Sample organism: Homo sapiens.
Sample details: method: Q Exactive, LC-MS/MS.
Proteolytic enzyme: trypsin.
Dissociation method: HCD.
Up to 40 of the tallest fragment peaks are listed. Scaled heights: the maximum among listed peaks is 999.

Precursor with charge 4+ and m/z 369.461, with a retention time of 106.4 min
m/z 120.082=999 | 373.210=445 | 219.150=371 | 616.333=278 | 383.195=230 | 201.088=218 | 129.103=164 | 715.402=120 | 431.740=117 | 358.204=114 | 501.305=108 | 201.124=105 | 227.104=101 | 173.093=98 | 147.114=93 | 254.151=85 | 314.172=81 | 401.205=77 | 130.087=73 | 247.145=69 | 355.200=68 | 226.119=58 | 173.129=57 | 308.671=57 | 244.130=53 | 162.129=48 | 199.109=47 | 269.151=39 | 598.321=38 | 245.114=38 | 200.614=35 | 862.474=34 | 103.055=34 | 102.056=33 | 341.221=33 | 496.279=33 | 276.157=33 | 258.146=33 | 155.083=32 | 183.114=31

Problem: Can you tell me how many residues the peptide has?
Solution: The peptide has 13 residues.

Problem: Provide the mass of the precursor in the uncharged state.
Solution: 1473.815 Da. Working: subtract the proton mass 1.00728 from the m/z, then multiply by 4.

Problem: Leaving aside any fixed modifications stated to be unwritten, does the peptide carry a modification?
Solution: None to report.

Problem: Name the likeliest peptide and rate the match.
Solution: AELSLVFVDKPEK
Confidence: 0.99

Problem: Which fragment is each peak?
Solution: 102.056 is imm E | 120.082 is imm F | 129.103 is y1-H2O | 130.087 is y1-NH3 | 147.114 is y1 | 173.093 is a2 | 173.129 is int. LS-CO | 183.114 is int. LS-H2O | 199.109 is int. PE-CO | 201.088 is b2 | 201.124 is int. LS | 219.150 is int. VF-CO | 227.104 is int. PE | 244.130 is int. DK | 247.145 is int. VF | 258.146 is y2-H2O | 276.157 is y2 | 308.671 is y5++ | 314.172 is b3 | 355.200 is y3-H2O | 358.204 is y6++ | 373.210 is y3 | 383.195 is b4-H2O | 401.205 is b4 | 431.740 is y7++ | 496.279 is b5-H2O | 501.305 is y4 | 598.321 is y5-H2O | 616.333 is y5 | 715.402 is y6 | 862.474 is y7

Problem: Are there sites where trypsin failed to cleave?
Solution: The peptide contains none.

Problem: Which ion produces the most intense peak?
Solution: That peak, m/z 120.082, is imm F: the immonium ion of phenylalanine.